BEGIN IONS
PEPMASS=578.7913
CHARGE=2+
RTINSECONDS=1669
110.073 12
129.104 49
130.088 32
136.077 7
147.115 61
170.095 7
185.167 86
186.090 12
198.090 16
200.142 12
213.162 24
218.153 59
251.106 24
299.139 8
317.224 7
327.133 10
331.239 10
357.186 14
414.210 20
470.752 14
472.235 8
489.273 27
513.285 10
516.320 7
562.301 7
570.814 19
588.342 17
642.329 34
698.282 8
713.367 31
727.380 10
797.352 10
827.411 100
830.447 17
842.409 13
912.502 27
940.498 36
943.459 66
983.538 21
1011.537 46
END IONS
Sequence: [Delta:H(2)C(2)]-NGENQVGDVAK
Chance of being right: 90%
Also possible: -
Share of listed intensity explained: 32%
Bonds covered: 7 of 10
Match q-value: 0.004
Measured neutral mass: 1155.568 Da
Peak identities: {"y1-H2O": 129.10, "y1-NH3": 130.09, "y1": 147.12, "a2": 170.10, "b2": 198.09, "y2-H2O": 200.14, "y2": 218.15, "a3": 299.14, "y3": 317.22, "b3": 327.13, "y5": 489.27, "y6": 588.34, "y8": 830.45}

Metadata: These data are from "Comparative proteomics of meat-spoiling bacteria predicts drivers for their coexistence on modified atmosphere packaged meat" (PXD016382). The sample: material: bacterial cells; medium: meat simulation medium; time: exponential growth phase. Protease used: trypsin. Mass spectrometer Q Exactive HF-X, fragmentation HCD.